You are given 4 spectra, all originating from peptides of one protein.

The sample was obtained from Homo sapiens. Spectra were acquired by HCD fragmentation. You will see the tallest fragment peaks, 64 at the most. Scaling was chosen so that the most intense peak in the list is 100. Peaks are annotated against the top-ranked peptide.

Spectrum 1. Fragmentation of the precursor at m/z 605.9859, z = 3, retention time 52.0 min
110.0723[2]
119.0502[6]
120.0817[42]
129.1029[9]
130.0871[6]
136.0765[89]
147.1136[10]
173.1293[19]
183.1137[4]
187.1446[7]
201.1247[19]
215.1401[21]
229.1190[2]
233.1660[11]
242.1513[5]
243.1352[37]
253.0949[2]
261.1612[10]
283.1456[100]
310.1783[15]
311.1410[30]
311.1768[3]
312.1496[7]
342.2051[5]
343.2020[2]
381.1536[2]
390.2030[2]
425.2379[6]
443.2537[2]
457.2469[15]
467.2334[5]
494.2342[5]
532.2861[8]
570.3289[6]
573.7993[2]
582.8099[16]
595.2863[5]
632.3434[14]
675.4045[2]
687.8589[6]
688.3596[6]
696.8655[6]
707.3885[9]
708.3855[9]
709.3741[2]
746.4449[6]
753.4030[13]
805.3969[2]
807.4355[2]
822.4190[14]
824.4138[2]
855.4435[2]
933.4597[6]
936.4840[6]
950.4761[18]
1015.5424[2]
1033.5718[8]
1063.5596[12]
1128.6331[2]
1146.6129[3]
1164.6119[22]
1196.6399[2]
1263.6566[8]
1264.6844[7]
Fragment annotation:
147.1136,y1+ +K
310.1783,y2+ +Y
457.2469,y3+ +F
570.3289,y4+ +I
707.3885,y5+ +H
822.4190,y6+ +D
950.4761,y7+ +Q
1063.5596,y8+ +L
532.2861,y8++
1164.6119,y9+ +T
582.8099,y9++
632.3434,y10++ +V
696.8655,y11++ +E
753.4030,y12++ +L
311.1410,b2+ +YF
129.1029,y1-H2O+
130.0871,y1-NH3+
805.3969,y6-NH3+
933.4597,y7-NH3+
467.2334,y7-NH3++
1146.6129,y9-H2O+
573.7993,y9-H2O++
687.8589,y11-H2O++
688.3596,y11-NH3++
283.1456,a2+
173.1293,internal VT-CO
183.1137,internal VT-H2O
187.1446,internal TL-CO
201.1247,internal VT
215.1401,internal TL
229.1190,internal EV
233.1660,internal FL-CO
242.1513,internal LQ
243.1352,internal LE
253.0949,internal DH
261.1612,internal FL
342.2051,internal LEV
343.2020,internal TLQ
381.1536,internal QDH
390.2030,internal FLE
443.2537,internal LEVT
110.0723,immonium H
120.0817,immonium F
136.0765,immonium Y
Best candidate: YFLEVTLQDHIFYK 0.99

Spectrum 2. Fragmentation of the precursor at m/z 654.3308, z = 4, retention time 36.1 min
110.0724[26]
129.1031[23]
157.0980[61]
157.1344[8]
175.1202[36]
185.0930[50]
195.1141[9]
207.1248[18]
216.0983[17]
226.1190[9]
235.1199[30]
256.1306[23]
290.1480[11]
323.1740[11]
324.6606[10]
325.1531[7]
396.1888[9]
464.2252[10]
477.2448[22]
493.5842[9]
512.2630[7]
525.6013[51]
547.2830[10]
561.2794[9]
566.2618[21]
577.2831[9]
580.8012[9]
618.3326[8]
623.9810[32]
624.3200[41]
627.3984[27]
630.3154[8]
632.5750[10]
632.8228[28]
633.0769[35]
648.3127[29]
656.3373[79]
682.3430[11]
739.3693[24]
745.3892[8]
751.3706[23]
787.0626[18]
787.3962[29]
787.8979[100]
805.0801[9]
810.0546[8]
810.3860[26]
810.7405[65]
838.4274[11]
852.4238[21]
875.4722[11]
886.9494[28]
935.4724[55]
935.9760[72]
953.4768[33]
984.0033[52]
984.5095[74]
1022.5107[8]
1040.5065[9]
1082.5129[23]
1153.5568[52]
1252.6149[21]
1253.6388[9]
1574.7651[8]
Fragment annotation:
175.1202,y1+ +R
290.1480,y2+ +D
566.2618,y4+ +FE
751.3706,y6+ +GK
852.4238,y7+ +T
953.4768,y8+ +T
477.2448,y8++
1082.5129,y9+ +E
1153.5568,y10+ +A
577.2831,y10++
1252.6149,y11+ +V
739.3693,y13++ +PQ
1574.7651,y14+ +P
787.8979,y14++
525.6013,y14+++
838.4274,y15++ +T
886.9494,y16++ +P
935.4724,y17++ +P
623.9810,y17+++
984.0033,y18++ +P
656.3373,y18+++
787.0626,y22+++
810.7405,y23+++ +A
632.5750,y24++++ +P
185.0930,b2+ +SP
256.1306,b3+ +A
648.3127,b7+
324.6606,b7++
1040.5065,b11+
682.3430,y12-NH3++
325.1531,b4-H2O+
396.1888,b5-H2O+
1022.5107,b11-H2O+
157.0980,a2+
195.1141,internal PP
207.1248,internal PH-CO
226.1190,internal PQ
235.1199,internal PH
323.1740,internal PPQ
561.2794,internal PASAPH
110.0724,immonium H
624.3200,y17+++ isotope
632.8228,y24++++ isotope
633.0769,y24++++ 2nd isotope
787.3962,y22+++ isotope
935.9760,y17++ isotope
984.5095,y18++ isotope
Best candidate: SPASAPHPPPTPPQVAETTGKFEDR 0.99

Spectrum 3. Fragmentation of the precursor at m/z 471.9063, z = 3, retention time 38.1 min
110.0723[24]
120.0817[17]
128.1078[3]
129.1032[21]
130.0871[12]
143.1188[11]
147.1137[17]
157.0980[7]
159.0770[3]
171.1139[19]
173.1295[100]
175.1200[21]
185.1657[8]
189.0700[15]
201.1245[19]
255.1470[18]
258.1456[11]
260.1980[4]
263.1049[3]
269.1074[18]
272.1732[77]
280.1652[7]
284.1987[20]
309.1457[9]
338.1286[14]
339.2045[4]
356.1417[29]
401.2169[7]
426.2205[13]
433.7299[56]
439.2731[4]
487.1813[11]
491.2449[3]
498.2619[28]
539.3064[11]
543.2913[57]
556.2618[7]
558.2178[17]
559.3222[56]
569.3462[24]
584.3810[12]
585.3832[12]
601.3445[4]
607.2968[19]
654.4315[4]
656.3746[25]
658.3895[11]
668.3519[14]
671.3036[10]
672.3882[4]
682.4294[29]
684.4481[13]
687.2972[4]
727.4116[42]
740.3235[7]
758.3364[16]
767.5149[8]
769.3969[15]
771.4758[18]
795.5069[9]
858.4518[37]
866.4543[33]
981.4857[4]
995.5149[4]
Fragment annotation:
175.1200,y1+ +R
272.1732,y2+ +P
401.2169,y3+ +E
543.2913,y5+ +AA
656.3746,y6+ +I
727.4116,y7+ +A
858.4518,y8+ +M
995.5149,y9+ +H
498.2619,y9++
607.2968,y11++ +SM
201.1245,b2+ +SL
556.2618,b5+ +SMH
687.2972,b6+ +M
758.3364,b7+ +A
255.1470,y2-NH3+
740.3235,b7-H2O+
173.1295,a2+
269.1074,internal MH
338.1286,internal SMH-H2O
356.1417,internal SMH
487.1813,internal SMHM
110.0723,immonium H
Best candidate: SLSMHMAIAAEPR 0.99

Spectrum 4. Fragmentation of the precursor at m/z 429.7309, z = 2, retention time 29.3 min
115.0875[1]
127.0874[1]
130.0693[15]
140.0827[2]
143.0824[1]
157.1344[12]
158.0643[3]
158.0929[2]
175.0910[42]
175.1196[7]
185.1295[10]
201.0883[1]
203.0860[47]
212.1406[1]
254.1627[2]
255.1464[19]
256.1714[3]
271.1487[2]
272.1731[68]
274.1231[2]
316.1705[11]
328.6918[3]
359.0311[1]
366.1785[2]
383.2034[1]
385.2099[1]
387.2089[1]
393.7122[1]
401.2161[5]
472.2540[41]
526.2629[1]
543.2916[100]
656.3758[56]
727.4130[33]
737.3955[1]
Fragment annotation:
175.1196,y1+ +R
272.1731,y2+ +P
401.2161,y3+ +E
472.2540,y4+ +A
543.2916,y5+ +A
656.3758,y6+ +I
328.6918,y6++
727.4130,y7+ +A
203.0860,b2+ +MA
316.1705,b3+ +I
387.2089,b4+ +A
158.0929,y1-NH3+
254.1627,y2-H2O+
255.1464,y2-NH3+
383.2034,y3-H2O+
526.2629,y5-NH3+
175.0910,a2+
115.0875,internal AA-CO
143.0824,internal AA
157.1344,internal AI-CO
185.1295,internal AI
201.0883,internal AE
385.2099,internal IAAE
Best candidate: MAIAAEPR 0.99

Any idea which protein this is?
Cyclin-J-like protein (CCNJL, Q8IV13).

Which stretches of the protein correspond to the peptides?
SPASAPHPPPTPPQVAETTGKFEDR (123-147), YFLEVTLQDHIFYK (235-248), SLSMHMAIAAEPR (398-410), MAIAAEPR (403-410).

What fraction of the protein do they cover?
52 out of 435 residues (12%).